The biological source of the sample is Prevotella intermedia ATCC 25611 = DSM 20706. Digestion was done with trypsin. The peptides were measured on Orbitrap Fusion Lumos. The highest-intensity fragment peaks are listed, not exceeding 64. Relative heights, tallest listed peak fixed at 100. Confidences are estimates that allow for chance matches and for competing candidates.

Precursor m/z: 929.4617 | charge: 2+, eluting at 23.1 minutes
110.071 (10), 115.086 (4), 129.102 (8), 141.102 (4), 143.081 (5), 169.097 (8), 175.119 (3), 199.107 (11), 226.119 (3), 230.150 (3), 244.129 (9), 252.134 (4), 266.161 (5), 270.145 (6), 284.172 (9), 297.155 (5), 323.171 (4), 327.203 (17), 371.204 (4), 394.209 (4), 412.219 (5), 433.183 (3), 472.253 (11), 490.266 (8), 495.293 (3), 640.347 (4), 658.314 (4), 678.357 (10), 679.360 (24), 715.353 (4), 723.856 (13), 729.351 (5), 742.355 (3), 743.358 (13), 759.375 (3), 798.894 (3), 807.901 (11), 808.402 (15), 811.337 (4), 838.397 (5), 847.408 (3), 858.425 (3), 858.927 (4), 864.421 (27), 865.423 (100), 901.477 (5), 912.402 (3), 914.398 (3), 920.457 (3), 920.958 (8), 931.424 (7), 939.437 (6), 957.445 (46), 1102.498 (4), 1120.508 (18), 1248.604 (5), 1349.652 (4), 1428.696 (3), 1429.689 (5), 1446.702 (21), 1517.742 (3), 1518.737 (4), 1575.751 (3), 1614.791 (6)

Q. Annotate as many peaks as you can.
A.
284.172: y2
371.204: y3
472.253: y4
658.314: y6
729.351: y7
957.445: y9
1120.508: y10
1248.604: y11
1349.652: y12
1446.702: y13
723.856: y13++
1517.742: y14
759.375: y14++
1614.791: y15
807.901: y15++
858.425: y16++
143.081: b2
244.129: b3
412.219: b5
901.477: b9
129.102: y1-H2O
266.161: y2-H2O
939.437: y9-H2O
1102.498: y10-H2O
1428.696: y13-H2O
1429.689: y13-NH3
798.894: y15-H2O++
226.119: b3-H2O
323.171: b4-H2O
394.209: b5-H2O
847.408: b17-H2O++
115.086: a2
920.457: p-H2O++
141.102: PA-CO internal
169.097: PA internal
199.107: TP internal
230.150: TK internal
252.134: ATP-H2O internal
270.145: ATP internal
327.203: PTK internal
490.266: PTKY internal
495.293: PAPTK internal
110.071: imm(H)
808.402: y15++ iso1
858.927: y16++ iso1
1518.737: y14 iso1

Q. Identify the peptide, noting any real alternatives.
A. AATPAPTKYPMAGETSHK [99%]

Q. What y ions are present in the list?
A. y2, y3, y4, y6, y7, y9, y10, y11, y12, y13, y14, y15 and y16.

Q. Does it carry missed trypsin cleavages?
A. Yes; the enzyme missed 1, after K8.